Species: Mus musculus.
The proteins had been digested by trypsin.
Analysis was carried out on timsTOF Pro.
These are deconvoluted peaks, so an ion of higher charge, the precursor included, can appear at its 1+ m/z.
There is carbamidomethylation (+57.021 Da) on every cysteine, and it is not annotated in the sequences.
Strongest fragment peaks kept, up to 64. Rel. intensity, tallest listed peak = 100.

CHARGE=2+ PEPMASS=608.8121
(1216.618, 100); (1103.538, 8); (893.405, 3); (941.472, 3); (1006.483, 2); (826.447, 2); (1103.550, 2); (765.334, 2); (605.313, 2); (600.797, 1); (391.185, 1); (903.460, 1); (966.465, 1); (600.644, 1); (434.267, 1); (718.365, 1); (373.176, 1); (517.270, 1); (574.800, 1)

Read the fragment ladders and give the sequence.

The precursor sits at m/z 608.8121 with charge 2+, so the neutral mass is 1215.610 Da.

Series: y; read from: C-terminus; start: water plus a proton (19.018):
y ion 391.185: +372.167 = maybe W + W
y ion 605.313: +214.128 = perhaps L/I + T (order unknown)
y ion 765.334: +160.021 = C(+57.02)
y ion 893.405: +128.071 = Q
y ion 1006.483: +113.078 = L/I
y ion 1103.538: +97.055 = P
Difference between MH+ and the last y ion: 113.08 = L/I

b series, read from the N-terminus, beginning at a proton (1.007):
b ion 826.447: +825.440 = a gap of unknown composition
b ion 941.472: +115.025 = D
Subtract the last b ion from the whole peptide (MH+, less water): 257.13 = perhaps A + W, or E + K, or R + T (order unknown)

The steps fix LPLQC<gap 214.128>D<gap 257.13>, where a mass stands for residues that they leave open. L stands for leucine or isoleucine, which have the same mass.

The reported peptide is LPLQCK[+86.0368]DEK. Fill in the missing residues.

- K[+86.0368]: calculated 214.132, observed 214.128
- EK: calculated 257.138, observed 257.13
Its calculated mass is 1215.617 Da, and the precursor gives 1215.610.

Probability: 90%
Marked peaks:
mz,ion
391.185,y3
605.313,y4
765.334,y5
893.405,y6
1006.483,y7
1103.538,y8
826.447,b6
941.472,b7
373.176,y3-H2O
1216.618,precursor